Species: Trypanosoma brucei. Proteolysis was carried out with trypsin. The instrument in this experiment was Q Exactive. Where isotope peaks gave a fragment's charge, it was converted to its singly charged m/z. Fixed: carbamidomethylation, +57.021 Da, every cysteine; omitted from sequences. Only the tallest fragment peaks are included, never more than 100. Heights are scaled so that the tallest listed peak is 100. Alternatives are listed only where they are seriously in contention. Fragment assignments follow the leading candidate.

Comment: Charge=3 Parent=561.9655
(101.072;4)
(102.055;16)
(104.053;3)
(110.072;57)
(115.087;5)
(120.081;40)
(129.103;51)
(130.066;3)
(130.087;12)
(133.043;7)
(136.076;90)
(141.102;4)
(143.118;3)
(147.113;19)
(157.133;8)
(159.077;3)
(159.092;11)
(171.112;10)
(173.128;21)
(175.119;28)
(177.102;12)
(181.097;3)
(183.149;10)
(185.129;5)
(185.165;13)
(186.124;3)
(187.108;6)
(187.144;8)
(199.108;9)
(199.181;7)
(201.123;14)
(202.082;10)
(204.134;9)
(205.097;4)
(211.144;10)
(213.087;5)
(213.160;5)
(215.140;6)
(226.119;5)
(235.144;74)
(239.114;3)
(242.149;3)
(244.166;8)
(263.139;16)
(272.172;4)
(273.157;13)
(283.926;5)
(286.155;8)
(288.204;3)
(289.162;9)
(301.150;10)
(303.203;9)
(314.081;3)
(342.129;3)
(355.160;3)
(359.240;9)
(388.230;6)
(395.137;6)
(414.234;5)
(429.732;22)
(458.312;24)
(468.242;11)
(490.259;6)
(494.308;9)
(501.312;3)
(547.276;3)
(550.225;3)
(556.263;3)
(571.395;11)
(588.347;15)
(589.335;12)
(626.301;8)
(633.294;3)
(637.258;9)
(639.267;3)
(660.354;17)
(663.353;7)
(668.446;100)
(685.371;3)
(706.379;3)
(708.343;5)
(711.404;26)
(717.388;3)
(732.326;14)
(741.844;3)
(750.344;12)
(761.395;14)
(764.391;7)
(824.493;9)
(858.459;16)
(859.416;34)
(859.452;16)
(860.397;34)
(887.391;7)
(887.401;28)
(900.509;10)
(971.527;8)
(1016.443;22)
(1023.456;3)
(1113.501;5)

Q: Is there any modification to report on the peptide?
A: Reportable modification: yes; cyclisation to pyroglutamate on the N-terminus.

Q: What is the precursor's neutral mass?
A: 1682.875 Da, obtained as 3 × (m/z − 1.00728).

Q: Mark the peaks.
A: y1 at 175.119; y2 at 288.204; y3 at 359.240; y4 at 458.312; y5 at 571.395; y6 at 668.446; b3 at 342.129; b5 at 550.225; b6 at 637.258; b7 at 750.344; b8 at 887.401; b9 at 1016.443; b10 at 1113.501; b7-H2O at 732.326; a2 at 213.087; immonium Q at 101.072; immonium E at 102.055; immonium H at 110.072

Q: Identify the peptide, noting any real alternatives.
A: [-17.0265]-QETAHSLHEPLVALR
How sure: confident
Runners-up: n/a

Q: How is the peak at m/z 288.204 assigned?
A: It is y2 at m/z 288.204: the last 2 residues (LR), charge 1+.

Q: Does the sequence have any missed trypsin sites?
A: No site was missed.